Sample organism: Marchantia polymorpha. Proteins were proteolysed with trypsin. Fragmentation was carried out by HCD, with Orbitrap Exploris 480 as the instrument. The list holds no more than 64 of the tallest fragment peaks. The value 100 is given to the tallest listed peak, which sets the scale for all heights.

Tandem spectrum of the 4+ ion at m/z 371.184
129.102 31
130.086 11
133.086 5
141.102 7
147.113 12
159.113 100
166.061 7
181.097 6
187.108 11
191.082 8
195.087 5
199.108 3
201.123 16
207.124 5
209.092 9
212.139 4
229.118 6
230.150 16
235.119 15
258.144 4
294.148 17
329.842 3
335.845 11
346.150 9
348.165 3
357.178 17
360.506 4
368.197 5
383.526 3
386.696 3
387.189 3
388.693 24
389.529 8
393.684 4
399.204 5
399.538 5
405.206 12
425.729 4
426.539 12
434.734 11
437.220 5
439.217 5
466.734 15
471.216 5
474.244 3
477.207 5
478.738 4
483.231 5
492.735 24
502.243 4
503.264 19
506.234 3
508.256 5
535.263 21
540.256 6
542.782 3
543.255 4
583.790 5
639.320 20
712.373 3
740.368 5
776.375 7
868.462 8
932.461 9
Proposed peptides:
#1 SVEPHGVNRPDM[Oxidation]K: 0.99
Mods: oxidation on M12
Bonds covered: 7 of 12
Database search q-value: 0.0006
Peak annotations: 129.102 y1-H2O; 130.086 y1-NH3; 147.113 y1; 159.113 a2; 187.108 b2; 195.087 int(HG); 201.123 int(VE-CO); 207.124 int(PH-CO); 229.118 int(VE); 230.150 y2-CH4SO; 235.119 int(PH); 294.148 y2; 357.178 y9+++; 388.693 y6++; 389.529 y10+++; 434.734 y8-CH4SO++; 466.734 y8++; 483.231 int(NRPD); 503.264 y9-CH4SO++; 535.263 y9++; 583.790 y10++; 712.373 y6-CH4SO; 776.375 y6; 868.462 y8-CH4SO; 932.461 y8